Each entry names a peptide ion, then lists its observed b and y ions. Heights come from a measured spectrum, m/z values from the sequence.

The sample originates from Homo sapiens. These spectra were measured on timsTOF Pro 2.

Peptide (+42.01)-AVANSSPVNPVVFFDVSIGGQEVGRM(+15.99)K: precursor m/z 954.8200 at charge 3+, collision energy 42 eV
213.123	60	b2
284.160	44	b3
398.203	50	b4
485.235	48	b5
572.267	31	b6
669.320	12	b7
843.419	43	y15 2+
882.432	100	b9
991.014	58	y18 2+
1146.096	66	y21 2+
1177.599	28	y11
1189.612	42	y22 2+
1233.128	45	y23 2+
1290.150	29	y24 2+
1391.695	23	y13

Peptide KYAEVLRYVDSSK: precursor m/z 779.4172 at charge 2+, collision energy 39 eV
321.177	100	y3
436.204	78	y4
698.336	77	y6
704.398	50	b6
854.437	48	y7
967.521	47	y8
1066.589	40	y9
1122.631	44	b9
1237.658	63	b10
1266.669	63	y11
1324.690	35	b11
1411.722	25	b12

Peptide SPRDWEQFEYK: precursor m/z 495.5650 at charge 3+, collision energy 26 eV
220.113	34	y3 2+
310.176	66	y2
321.653	100	b5 2+
357.676	83	y5 2+
422.198	37	y6 2+
439.219	30	y3
450.204	62	b7 2+
456.220	45	b4
586.287	52	y4
642.299	37	b5
699.328	66	y10 2+
714.346	91	y5
771.342	41	b6
843.388	24	y6
899.401	29	b7

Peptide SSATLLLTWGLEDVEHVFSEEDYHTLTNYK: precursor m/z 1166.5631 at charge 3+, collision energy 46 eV
424.219	41	y3
460.240	53	b5
525.267	31	y4
573.324	68	b6
638.351	27	y5
686.408	25	b7
739.398	22	y6
787.456	33	b8
973.535	10	b9
1006.455	17	y16 2+
1030.557	43	b10
1113.503	37	y18 2+
1154.548	35	y9
1172.571	44	b21 2+
1178.024	34	y19 2+
1263.077	41	y21 2+
1356.117	30	y22 2+
1406.641	100	y23 2+
1463.182	32	y24 2+
1519.724	11	y25 2+

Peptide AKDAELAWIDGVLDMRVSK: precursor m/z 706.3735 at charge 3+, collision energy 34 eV
315.166	36	b3
333.213	47	y3
386.203	43	b4
424.737	58	y7 2+
443.227	26	b8 2+
474.271	83	y8 2+
502.781	52	y9 2+
515.246	37	b5
557.282	33	b10 2+
560.295	46	y10 2+
616.837	26	y11 2+
620.355	38	y5
628.330	48	b6
635.327	47	b12 2+
699.367	29	b7
709.877	38	y12 2+
735.382	38	y6
745.395	36	y13 2+
749.383	8	b14 2+
801.937	66	y14 2+
848.466	29	y7
866.459	73	y15 2+
885.446	32	b8
892.954	37	b16 2+
901.977	49	y16 2+
942.488	33	b17 2+
959.491	100	y17 2+
998.531	26	b9
1004.556	21	y9
1113.557	26	b10
1119.583	44	y10
1170.579	37	b11
1269.647	21	b12

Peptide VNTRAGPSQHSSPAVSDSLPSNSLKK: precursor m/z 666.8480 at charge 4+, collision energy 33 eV
275.208	39	y2
387.229	47	y7 2+
568.284	39	b11 2+
589.367	16	y5
611.800	58	b12 2+
660.326	49	b13 2+
676.399	18	y6
695.845	100	b14 2+
745.379	37	b15 2+
773.452	71	y7
788.895	49	b16 2+
846.408	55	b17 2+
889.924	43	b18 2+
911.469	15	b9
946.466	45	b19 2+
1048.528	4	b10
1139.046	39	b23 2+
1175.627	11	y11
1222.592	29	b12

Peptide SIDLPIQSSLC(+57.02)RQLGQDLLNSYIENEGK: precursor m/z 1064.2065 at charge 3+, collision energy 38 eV
316.150	88	b3
333.177	100	y3
429.234	67	b4
447.220	46	y4
576.262	85	y5
639.371	66	b6
689.346	82	y6
767.430	42	b7
852.410	22	y7
854.462	52	b8
939.442	31	y8
941.494	86	b9
956.483	95	b17 2+
1013.025	26	b18 2+
1053.485	41	y9
1069.021	52	y18 2+
1069.567	67	b19 2+
1125.563	81	y19 2+
1126.589	58	b20 2+
1166.569	25	y10
1212.595	78	y21 2+
1251.636	61	b22 2+
1308.178	14	b23 2+
1381.693	37	y24 2+
1438.234	33	y25 2+
1495.748	56	y26 2+
1579.760	28	y14